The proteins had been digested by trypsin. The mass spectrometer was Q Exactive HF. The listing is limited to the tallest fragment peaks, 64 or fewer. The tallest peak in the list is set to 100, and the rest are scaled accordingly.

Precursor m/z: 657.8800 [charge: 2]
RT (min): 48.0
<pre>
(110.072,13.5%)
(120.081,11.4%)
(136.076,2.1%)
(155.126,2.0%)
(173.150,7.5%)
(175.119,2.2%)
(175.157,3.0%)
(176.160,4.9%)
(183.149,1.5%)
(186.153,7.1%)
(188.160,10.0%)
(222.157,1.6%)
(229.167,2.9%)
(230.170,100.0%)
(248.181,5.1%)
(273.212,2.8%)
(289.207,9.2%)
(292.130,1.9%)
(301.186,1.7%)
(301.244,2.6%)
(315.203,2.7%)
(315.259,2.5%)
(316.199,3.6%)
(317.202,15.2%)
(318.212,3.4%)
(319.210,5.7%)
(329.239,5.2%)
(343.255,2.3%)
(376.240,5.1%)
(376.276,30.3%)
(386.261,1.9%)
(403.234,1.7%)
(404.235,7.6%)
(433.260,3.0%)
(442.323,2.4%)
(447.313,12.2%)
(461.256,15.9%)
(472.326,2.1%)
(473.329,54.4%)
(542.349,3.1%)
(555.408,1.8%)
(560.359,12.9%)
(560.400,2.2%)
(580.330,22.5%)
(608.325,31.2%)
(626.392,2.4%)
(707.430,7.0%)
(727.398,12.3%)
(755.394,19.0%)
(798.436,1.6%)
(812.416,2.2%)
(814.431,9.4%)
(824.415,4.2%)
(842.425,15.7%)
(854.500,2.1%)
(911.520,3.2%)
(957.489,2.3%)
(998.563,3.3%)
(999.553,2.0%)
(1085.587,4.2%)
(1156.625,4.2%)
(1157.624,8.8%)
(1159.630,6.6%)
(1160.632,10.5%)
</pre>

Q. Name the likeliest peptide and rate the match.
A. [TMT6plex]-SSGFFSPK[TMT6plex]
Posterior probability: 0.99

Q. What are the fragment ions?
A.
120.081 imm F
230.170 tag ion
289.207 a1
292.130 int. SGF
317.202 b1
376.240 a2
376.276 y1
404.235 b2
433.260 a3
461.256 b3
473.329 y2
542.349 y3-H2O
560.359 y3
580.330 a4
608.325 b4
707.430 y4
727.398 a5
755.394 b5
814.431 a6
824.415 b6-H2O
842.425 b6
854.500 y5
911.520 y6